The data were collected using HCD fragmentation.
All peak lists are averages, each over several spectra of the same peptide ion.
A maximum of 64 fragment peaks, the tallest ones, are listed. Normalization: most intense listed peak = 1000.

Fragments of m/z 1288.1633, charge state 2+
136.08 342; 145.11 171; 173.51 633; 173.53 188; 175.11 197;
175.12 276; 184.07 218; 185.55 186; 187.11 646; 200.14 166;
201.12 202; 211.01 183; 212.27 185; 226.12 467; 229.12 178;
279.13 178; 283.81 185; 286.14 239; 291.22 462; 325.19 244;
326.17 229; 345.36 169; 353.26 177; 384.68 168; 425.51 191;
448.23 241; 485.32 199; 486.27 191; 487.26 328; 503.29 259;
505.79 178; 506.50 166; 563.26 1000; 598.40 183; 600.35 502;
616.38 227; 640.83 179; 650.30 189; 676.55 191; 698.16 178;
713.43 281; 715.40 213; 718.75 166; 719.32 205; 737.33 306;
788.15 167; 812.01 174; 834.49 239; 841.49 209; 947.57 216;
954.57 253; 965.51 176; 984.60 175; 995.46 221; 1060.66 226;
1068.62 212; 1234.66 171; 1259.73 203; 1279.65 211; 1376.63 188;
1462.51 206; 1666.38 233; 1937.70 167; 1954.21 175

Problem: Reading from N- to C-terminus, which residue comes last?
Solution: The residue is arginine (R).

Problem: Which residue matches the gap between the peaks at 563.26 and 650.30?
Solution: The distance between the peaks is 87.04, which fits the residue mass of serine (S), 87.03.

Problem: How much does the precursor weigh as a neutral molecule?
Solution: 2574.312 Da; that is (m/z − 1.00728) times 2.

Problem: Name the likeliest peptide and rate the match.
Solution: [+144.1021]-TMADSSYTSEVQAILAFLSLQR (prob. 99%)

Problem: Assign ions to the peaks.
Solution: 563.26 (b4), 136.08 (Y immonium), 737.33 (b6), 175.12 (y1), 503.29 (y4), 448.23 (b3), 834.49 (y7), 616.38 (y5), 1060.66 (y9), 947.57 (y8), 1279.65 (p-NH3(2+)), 719.32 (b6-H2O), 486.27 (y4-NH3), 650.30 (b5), 145.11 (intact tag)